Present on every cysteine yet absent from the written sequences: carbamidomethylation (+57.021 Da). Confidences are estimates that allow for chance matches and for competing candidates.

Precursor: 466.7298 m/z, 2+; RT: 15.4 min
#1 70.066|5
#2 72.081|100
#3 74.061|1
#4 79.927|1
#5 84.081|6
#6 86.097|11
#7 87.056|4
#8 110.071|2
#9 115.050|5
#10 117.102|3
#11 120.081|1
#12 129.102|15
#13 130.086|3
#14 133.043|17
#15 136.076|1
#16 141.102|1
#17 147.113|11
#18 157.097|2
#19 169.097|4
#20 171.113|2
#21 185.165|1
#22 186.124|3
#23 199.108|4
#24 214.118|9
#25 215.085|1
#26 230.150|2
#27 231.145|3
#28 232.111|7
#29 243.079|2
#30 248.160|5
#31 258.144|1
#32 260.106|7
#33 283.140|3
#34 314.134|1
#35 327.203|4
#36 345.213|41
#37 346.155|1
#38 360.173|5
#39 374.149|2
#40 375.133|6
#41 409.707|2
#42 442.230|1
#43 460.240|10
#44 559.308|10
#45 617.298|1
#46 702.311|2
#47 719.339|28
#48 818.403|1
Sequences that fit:
* GGVCVDPTK 99%
Modifications: only the fixed ones; Formula: C38H65N11O14S; Precursor mass error: +1.9 ppm; Explained intensity: 89%; Cleavages seen: 7 of 8; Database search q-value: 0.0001; Protein match: Glutamate dehydrogenase (COPRO5265_0158, B5Y6Y1); Position in protein: 108-116; Species: Coprothermobacter proteolyticus; Order not shown by the fragments: none
Assignments: 70.066 [P immonium]; 72.081 [V immonium]; 74.061 [T immonium]; 84.081 [K-NH3 immonium]; 87.056 [a2]; 115.050 [b2]; 129.102 [y1-H2O]; 130.086 [y1-NH3]; 133.043 [C(cam) immonium]; 147.113 [y1]; 157.097 [internal-GV]; 171.113 [internal-PT-CO]; 186.124 [a3]; 199.108 [internal-PT]; 214.118 [b3]; 230.150 [y2-H2O]; 232.111 [internal-VC-CO]; 248.160 [y2]; 260.106 [internal-VC]; 314.134 [internal-DPT]; 327.203 [y3-H2O]; 345.213 [y3]; 346.155 [a4]; 360.173 [y6²⁺]; 374.149 [b4]; 375.133 [internal-CVD]; 409.707 [y7²⁺]; 442.230 [y4-H2O]; 460.240 [y4]; 559.308 [y5]; 702.311 [y6-NH3]; 719.339 [y6]; 818.403 [y7]

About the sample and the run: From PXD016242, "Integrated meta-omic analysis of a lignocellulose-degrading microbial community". The sample: organism: SEM1b microbial consortium (Ruminiclostridium thermocellum, Coprothermobacter proteolyticus, Methanothermobacter thermautotrophicus and others); material: cells from culture; medium: spruce cellulose medium; time: 23 h. Proteins were digested with trypsin. Data were collected with HCD fragmentation on Q Exactive.